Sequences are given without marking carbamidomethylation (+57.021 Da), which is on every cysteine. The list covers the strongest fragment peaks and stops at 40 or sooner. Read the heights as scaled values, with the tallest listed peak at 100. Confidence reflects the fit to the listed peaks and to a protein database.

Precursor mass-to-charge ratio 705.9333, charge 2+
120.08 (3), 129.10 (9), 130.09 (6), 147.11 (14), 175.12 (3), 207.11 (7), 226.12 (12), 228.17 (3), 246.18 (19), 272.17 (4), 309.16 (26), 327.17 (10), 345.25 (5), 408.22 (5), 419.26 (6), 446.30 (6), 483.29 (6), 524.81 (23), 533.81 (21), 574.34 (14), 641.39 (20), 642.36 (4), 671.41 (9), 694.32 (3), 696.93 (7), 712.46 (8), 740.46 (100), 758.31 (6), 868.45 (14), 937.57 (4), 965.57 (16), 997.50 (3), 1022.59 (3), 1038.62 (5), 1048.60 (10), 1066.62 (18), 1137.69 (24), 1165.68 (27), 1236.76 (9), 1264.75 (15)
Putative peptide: EK[Trimethyl]IVEVPQTVVK
Probability correct: 80%
Other candidates: other 20%
Precursor neutral mass: 1409.852 Da
Annotation: [(129.10, "y1-H2O"), (130.09, "y1-NH3"), (147.11, "y1"), (226.12, "internal PQ"), (228.17, "y2-H2O"), (246.18, "y2"), (309.16, "internal PQT-H2O"), (327.17, "internal PQT"), (345.25, "y3"), (419.26, "b7++"), (446.30, "y4"), (483.29, "b8++"), (524.81, "b9-H2O++"), (533.81, "b9++"), (574.34, "b10-H2O++"), (641.39, "b5"), (671.41, "y6"), (696.93, "precursor-H2O++"), (712.46, "a6"), (740.46, "b6"), (937.57, "a8"), (965.57, "b8"), (1038.62, "a9"), (1048.60, "b9-H2O"), (1066.62, "b9"), (1137.69, "a10"), (1165.68, "b10"), (1236.76, "a11"), (1264.75, "b11")]

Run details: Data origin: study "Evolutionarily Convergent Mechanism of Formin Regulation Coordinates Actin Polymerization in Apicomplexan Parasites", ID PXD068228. Taxonomy: Toxoplasma gondii ME49. The sample: strain: ME49; extract: in-gel tryptic digest. Peptides were generated by digestion with trypsin. These spectra were measured on Orbitrap Eclipse.